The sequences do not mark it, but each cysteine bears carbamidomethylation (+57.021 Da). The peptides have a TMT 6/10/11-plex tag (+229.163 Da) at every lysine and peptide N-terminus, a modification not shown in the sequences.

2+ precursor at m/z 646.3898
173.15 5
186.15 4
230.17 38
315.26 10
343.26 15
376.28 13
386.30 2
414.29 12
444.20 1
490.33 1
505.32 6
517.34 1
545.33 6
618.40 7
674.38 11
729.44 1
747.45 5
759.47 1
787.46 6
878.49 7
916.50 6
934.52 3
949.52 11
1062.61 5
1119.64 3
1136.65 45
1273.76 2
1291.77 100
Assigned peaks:
1291.77,precursor
230.17,whole tag
343.26,b1
376.28,y1
414.29,b2
949.52,y6
674.38,b4
315.26,a1
618.40,y3
878.49,y5
505.32,y2
545.33,b3
916.50,b6
787.46,b5
747.45,y4
386.30,a2
517.34,a3
729.44,y4-H2O
759.47,a5
Top candidate: LAMELEK (almost certain)
Mass error: +2.1 ppm | Intensity explained: 79% | Cleavages seen: 6 of 6 | Neutral mass: 1290.765 Da | Residues whose order the peaks leave open: none

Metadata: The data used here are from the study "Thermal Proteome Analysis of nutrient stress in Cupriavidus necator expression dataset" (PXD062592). The sample was sourced from Cupriavidus necator H16. The protease used was trypsin. Instrument for these spectra: Q Exactive. The peak lists were processed by MaxQuant, which moves fragments of known charge to their 1+ m/z.